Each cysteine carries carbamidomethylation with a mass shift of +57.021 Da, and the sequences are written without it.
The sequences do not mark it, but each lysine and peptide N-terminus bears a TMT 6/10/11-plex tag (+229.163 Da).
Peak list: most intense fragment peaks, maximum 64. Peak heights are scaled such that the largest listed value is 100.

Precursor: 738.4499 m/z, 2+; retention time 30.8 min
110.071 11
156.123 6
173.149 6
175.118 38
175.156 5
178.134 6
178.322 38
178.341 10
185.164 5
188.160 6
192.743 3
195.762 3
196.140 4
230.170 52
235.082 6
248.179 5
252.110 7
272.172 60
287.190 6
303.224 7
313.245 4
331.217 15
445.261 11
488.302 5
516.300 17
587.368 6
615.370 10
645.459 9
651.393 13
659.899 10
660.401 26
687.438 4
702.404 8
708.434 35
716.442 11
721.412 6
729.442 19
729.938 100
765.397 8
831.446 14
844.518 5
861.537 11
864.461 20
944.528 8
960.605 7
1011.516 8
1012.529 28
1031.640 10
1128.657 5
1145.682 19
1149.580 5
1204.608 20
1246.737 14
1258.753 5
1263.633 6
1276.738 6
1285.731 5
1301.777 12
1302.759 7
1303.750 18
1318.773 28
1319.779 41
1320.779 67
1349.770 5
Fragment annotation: 175.12 y1 +R | 645.46 y3 +IK | 861.54 y5 +SE | 960.61 y6 +V | 1031.64 y7 +A | 1145.68 y8 +N | 331.22 b1 +T | 445.26 b2 +N | 516.30 b3 +A | 615.37 b4 +V | 702.40 b5 +S | 831.45 b6 +E | 944.53 b7 +I | 1301.78 b8 +K | 651.39 b8^2+ | 844.52 y5-NH3 | 1128.66 y8-NH3 | 303.22 a1 | 488.30 a3 | 587.37 a4 | 729.44 p-H2O^2+ | 729.94 p-NH3^2+ | 230.17 cleaved tag
ID: TNAVSEIKR 99%
Molecular formula: C58[13C]8H116N16[15N]2O19 | Cleavages seen: 8 of 8 | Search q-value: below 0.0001 | Source protein: Drebrin-like protein (DBNL, Q9UJU6) | Protein positions: 165-173 | Measured neutral mass: 1474.885 Da | Stretches of unproven order: none

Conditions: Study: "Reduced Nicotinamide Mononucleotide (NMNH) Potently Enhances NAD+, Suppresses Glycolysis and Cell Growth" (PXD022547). Sample organism: Homo sapiens. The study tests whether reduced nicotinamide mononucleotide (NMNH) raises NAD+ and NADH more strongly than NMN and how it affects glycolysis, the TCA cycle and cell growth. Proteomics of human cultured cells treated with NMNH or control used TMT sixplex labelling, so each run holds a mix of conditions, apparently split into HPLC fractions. The sample was digested using trypsin. How were the spectra acquired? On Orbitrap Fusion Lumos, using HCD.